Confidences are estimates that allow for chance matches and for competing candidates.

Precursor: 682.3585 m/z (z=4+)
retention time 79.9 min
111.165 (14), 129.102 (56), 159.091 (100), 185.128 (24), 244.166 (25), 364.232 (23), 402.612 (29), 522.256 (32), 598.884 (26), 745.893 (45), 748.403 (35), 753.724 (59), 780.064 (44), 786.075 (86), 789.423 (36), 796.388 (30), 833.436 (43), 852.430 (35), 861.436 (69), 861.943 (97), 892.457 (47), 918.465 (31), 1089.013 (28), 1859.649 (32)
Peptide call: IAWPPPTELGSSGSALEEGIKM(ox)SKPK (high, 90%)
Modified residues: oxidation on M22 | Share of listed intensity explained: 68% | Backbone bonds with an ion: 8 of 25 | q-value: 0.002 | Protein: LIM domain and actin-binding protein 1 (LIMA1, Q9UHB6) | Protein positions: 530-555 | Taxon: Homo sapiens | Residues whose order the peaks leave open: I1-A2, P5-E8, G10-S11, G13-K24, P25-K26
Assignments: y1-H2O 129.102, W immonium 159.091, b2 185.128, y2 244.166, internal-PPPTE 522.256, y14++ 745.893, y22+++ 753.724, y23+++ 786.075, y15++ 789.423, y17-H2O++ 852.430, y17++ 861.436, y17++ 13C 861.943, b8 892.457

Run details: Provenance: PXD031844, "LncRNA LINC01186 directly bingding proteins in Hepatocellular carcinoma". Material from Homo sapiens was analysed. The sample: strain: HepG2; material: cell lysate; extract: RNA pulldown, in-gel tryptic digest. Digestion was done with trypsin. For these measurements the instrument was Orbitrap Fusion and fragmentation was done by HCD.